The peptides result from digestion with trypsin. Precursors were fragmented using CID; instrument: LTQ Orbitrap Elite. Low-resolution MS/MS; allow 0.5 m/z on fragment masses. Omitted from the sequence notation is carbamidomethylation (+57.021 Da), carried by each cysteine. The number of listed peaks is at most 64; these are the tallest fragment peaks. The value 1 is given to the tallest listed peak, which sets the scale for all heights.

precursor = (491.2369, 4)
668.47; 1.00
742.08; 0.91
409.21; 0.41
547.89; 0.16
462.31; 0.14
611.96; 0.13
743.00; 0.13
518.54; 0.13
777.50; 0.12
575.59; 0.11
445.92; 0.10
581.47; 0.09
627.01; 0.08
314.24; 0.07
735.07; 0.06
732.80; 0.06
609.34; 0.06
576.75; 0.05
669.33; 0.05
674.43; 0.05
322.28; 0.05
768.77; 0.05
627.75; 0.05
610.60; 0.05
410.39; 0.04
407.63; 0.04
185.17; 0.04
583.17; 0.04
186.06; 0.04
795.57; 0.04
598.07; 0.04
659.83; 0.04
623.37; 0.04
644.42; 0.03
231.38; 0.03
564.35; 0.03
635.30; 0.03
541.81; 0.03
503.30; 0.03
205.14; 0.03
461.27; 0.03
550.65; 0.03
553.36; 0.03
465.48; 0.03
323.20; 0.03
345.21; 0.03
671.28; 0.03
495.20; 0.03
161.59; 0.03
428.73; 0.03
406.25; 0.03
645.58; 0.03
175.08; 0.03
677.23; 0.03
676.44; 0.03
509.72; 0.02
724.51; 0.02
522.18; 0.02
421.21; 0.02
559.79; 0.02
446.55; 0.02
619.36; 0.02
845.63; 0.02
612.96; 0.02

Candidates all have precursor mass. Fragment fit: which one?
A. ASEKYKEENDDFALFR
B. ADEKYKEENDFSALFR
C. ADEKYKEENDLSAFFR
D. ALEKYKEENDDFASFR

The answer is D. The b and y ion matches total 8 for A, 7 for B, 10 for C and 20 for D.

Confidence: 0.99
Assignments:
- 175.08: y1
- 322.28: y2
- 409.21: y3
- 185.17: b2
- 668.47: b11++
- 445.92: b11+++
- 742.08: b12++
- 777.50: b13++
- 547.89: b14+++
- 462.31: y4-H2O
- 410.39: y3 iso1